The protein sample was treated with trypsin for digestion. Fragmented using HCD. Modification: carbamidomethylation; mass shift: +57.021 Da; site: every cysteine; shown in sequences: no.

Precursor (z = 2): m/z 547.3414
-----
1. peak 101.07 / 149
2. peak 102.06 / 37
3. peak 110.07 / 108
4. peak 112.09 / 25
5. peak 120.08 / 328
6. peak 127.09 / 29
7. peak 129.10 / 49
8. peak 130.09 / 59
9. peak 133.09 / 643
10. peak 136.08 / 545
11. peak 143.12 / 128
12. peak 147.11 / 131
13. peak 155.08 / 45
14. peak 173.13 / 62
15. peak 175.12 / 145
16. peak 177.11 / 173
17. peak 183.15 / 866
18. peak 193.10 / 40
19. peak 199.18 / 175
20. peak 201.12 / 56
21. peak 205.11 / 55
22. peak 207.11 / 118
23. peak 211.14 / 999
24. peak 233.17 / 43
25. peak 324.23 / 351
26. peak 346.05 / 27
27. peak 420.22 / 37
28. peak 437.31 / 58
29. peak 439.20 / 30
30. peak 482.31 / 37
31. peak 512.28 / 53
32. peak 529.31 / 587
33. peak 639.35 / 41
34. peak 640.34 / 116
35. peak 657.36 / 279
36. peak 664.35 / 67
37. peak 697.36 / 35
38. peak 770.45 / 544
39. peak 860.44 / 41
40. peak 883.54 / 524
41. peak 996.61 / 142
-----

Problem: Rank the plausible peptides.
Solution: PLILQPLGSR [99%]

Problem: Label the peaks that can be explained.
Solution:
101.07,Q immonium
112.09,R-NH3 immonium
175.12,y1
183.15,a2
211.14,b2
324.23,b3
437.31,b4
512.28,y5-NH3
529.31,y5
639.35,y6-H2O
640.34,y6-NH3
657.36,y6
770.45,y7
883.54,y8

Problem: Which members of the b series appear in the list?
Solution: b2, b3 and b4.

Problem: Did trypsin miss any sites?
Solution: Zero missed sites.

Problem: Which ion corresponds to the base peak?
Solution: mz=211.14; ion=b2; description=the first 2 residues (PL), charge 1+